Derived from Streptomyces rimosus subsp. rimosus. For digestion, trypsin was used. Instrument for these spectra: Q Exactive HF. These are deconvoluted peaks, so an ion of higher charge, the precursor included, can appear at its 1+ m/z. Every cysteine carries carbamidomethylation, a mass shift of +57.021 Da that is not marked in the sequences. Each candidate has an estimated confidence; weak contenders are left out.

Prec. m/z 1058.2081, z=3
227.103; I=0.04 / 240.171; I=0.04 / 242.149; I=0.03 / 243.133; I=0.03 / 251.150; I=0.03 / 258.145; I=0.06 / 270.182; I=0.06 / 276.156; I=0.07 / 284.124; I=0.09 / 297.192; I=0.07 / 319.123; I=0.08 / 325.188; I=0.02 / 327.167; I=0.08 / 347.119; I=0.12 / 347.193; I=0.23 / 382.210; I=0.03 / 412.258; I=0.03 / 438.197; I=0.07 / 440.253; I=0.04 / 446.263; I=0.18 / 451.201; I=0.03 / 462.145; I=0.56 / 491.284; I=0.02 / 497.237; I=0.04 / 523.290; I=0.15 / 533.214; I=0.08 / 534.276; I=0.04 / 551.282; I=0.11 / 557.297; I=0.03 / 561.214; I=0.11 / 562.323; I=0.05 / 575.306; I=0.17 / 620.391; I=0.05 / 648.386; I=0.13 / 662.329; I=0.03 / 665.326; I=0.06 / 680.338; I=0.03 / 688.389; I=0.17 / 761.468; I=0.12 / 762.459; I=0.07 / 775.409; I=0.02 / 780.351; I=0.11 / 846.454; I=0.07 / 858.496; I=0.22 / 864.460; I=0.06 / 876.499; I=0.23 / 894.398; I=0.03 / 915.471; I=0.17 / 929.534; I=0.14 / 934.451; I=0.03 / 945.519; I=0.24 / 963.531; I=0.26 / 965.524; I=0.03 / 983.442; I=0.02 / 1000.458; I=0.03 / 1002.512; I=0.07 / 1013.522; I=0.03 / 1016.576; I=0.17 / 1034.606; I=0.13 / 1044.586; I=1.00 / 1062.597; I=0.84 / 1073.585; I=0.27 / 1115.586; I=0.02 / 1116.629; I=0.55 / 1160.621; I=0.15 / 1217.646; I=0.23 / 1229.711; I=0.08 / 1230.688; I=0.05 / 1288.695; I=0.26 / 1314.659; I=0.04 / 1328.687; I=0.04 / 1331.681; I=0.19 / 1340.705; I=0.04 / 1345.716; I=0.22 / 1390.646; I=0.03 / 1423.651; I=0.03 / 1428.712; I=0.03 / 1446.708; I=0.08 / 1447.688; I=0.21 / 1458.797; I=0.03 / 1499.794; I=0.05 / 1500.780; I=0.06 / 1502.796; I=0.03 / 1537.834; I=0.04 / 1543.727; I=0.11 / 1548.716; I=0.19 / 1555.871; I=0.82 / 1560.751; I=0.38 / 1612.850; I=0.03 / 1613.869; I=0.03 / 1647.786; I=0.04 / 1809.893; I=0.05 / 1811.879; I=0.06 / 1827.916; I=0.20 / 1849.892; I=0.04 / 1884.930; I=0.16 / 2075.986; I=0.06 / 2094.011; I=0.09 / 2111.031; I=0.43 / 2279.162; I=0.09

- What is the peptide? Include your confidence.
  VVALGAHLDSVPEGPGINDNGSGSAGLLEVAEK
Assignment confidence: 99%
Lower-ranked matches: n/a

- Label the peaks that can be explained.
  227.103 = internal-PE, 242.149 = internal-ALG, 243.133 = internal-LE, 251.150 = internal-HL, 258.145 = y2-H2O, 270.182 = b3, 276.156 = y2, 284.124 = internal-PEG, 325.188 = internal-GPGI, 347.193 = y3, 382.210 = internal-PGIN, 438.197 = internal-PEGPG, 446.263 = y4, 497.237 = internal-PGIND, 551.282 = internal-PEGPGI, 557.297 = y5-H2O, 575.306 = y5, 620.391 = a7, 648.386 = b7, 688.389 = y6, 761.468 = b8, 858.496 = y8, 876.499 = b9, 929.534 = y9, 934.451 = y20-NH3^2, 945.519 = b10-H2O, 963.531 = b10, 1016.576 = y10, 1034.606 = a11, 1044.586 = b11-H2O, 1062.597 = b11, 1073.585 = y11, 1160.621 = y12, 1217.646 = y13, 1288.695 = b13, 1314.659 = y14-NH3, 1331.681 = y14, 1345.716 = b14, 1428.712 = y15-H2O, 1446.708 = y15, 1499.794 = b16, 1543.727 = y16-NH3, 1560.751 = y16, 1809.893 = y19-H2O, 1827.916 = y19, 1884.930 = y20, 2094.011 = y22-NH3, 2111.031 = y22

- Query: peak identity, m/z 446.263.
  m/z 446.263 = y4; the last 4 residues (VAEK), charge 1+.

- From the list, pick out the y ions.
  y2, y3, y4, y5, y6, y8, y9, y10, y11, y12, y13, y14, y15, y16, y19, y20 and y22.

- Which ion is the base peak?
  The m/z 1044.586 peak is b11-H2O, meaning the first 11 residues (VVALGAHLDSV), charge 1+ after loss of water.

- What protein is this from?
  Leupeptin-inactivating enzyme 1 (lieA2, A0ABY3ZF77), residues 278 to 310.